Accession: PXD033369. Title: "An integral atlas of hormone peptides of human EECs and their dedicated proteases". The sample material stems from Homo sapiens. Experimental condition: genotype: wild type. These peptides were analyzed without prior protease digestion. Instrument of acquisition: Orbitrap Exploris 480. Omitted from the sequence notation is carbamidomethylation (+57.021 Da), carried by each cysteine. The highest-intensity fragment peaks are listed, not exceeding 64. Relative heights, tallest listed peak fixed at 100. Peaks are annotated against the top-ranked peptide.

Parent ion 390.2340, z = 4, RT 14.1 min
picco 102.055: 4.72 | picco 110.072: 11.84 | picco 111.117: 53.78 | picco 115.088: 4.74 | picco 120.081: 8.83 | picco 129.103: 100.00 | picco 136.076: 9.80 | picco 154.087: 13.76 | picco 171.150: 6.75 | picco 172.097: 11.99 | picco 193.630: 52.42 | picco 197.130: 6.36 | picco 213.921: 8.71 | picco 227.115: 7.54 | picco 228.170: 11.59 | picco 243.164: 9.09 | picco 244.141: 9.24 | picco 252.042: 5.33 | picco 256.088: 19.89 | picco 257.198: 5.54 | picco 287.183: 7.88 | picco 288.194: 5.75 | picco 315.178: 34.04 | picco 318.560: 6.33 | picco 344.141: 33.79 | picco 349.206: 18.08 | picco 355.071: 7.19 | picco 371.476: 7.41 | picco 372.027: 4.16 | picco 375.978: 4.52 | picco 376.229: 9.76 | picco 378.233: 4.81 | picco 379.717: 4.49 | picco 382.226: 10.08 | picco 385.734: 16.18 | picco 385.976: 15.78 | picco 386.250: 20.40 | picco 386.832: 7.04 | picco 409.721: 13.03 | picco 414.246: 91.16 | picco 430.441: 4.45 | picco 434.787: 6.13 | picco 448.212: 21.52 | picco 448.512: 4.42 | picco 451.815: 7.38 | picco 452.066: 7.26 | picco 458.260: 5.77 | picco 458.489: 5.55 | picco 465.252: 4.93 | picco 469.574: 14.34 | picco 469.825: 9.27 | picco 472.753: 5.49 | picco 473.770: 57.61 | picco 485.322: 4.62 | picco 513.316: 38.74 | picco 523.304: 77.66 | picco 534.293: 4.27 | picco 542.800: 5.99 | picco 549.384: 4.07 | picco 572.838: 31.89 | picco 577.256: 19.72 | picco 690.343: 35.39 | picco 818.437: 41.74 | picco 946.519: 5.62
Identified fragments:
448.212  y4
577.256  y5 +E
690.343  y6 +I
818.437  y7 +K
409.721  y7 2+
473.770  y8 2+ +K
523.304  y9 2+ +V
349.206  y9 3+
572.838  y10 2+ +V
382.226  y10 3+
244.141  b2 +SR
315.178  b3 +A
414.246  b4 +V
513.316  b5 +V
434.787  b8 2+ +VKK
465.252  y8-NH3 2+
227.115  b2-NH3
287.183  a3
386.250  a4
485.322  a5
385.734  parent-H2O 4+
385.976  parent-NH3 4+
228.170  internal VK
257.198  internal KK
102.055  imm(E)
Top candidate: SRAVVVKKIETRDG
Probability: 99%
Monoisotopic mass: 1556.8998 Da; Precursor error: +4.5 ppm; Matched intensity: 55%; Bond coverage: 9 of 13; Protein match: Keratin, type II cytoskeletal 8 (KRT8, P05787); Residues: 458-471; Order not shown by the fragments: S1-R2, T11-G14